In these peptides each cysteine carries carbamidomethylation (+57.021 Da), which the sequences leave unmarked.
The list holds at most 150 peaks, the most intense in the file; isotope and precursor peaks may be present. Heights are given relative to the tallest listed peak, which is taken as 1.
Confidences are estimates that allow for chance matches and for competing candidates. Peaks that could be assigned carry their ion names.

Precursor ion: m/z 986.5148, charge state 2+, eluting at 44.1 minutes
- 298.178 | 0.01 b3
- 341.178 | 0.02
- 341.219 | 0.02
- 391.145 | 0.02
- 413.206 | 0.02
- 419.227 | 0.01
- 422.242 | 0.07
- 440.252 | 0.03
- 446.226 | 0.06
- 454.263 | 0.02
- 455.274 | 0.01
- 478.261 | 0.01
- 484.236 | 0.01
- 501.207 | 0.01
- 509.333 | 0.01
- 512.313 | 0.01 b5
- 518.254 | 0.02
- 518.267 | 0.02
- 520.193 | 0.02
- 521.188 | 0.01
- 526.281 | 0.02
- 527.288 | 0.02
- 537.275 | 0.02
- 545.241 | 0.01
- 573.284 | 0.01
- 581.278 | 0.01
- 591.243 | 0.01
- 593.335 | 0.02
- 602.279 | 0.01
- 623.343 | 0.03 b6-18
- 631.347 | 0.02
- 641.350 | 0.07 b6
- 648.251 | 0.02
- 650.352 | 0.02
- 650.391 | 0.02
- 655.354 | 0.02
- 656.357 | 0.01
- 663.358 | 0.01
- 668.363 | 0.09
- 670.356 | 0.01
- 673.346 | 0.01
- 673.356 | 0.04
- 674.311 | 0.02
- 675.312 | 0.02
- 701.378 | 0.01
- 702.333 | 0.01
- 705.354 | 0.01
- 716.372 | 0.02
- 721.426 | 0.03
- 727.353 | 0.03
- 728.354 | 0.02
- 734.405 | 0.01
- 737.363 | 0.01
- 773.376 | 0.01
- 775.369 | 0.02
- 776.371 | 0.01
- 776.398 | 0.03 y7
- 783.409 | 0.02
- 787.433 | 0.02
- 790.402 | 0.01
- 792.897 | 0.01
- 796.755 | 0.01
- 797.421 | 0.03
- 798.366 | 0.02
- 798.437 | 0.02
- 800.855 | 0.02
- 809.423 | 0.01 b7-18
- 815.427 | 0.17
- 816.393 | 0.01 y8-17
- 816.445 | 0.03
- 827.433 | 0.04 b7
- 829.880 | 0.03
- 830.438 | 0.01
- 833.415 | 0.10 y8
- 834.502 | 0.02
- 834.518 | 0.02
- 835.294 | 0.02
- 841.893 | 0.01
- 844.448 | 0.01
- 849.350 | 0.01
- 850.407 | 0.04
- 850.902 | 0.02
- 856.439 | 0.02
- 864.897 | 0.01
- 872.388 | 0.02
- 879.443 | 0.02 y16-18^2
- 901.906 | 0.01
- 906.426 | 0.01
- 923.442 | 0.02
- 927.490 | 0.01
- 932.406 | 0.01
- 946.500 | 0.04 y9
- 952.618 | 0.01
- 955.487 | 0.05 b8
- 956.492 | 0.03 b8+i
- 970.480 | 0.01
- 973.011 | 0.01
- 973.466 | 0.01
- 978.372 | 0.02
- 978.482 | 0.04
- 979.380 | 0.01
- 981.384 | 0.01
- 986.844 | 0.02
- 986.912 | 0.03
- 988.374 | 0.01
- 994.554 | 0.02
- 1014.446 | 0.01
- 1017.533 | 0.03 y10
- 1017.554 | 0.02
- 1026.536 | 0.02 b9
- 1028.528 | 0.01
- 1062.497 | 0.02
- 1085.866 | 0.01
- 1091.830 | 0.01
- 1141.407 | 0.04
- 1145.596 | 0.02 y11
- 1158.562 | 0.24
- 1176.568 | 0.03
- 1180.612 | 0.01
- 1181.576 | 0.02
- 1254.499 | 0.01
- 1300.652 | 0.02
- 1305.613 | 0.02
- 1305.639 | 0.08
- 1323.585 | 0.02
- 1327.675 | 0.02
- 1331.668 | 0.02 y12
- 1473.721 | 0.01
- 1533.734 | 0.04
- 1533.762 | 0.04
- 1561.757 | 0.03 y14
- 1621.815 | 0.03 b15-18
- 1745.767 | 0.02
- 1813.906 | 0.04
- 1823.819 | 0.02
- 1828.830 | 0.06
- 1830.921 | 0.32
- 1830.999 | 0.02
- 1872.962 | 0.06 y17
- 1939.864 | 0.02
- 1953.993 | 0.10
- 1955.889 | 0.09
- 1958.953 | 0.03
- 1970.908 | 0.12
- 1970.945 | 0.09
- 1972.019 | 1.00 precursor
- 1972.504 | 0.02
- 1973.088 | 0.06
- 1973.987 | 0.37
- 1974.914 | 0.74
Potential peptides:
* VPTITEWQALGNNNTVSK (prob. 90%)
PTMs: none
Monoisotopic mass: 1971.0062 Da
Backbone bonds with an ion: 10 of 17
Measured neutral mass: 1971.015 Da
Order not fixed by the main ion series: P2-T3, N12-K18

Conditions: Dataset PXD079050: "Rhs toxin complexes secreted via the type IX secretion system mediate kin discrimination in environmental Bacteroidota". The sample material stems from Chryseobacterium nematophagum. Experimental condition: material: culture supernatant (secreted proteins); time: overnight culture; extract: TCA precipitation. The digestion used trypsin. Measured on timsTOF HT.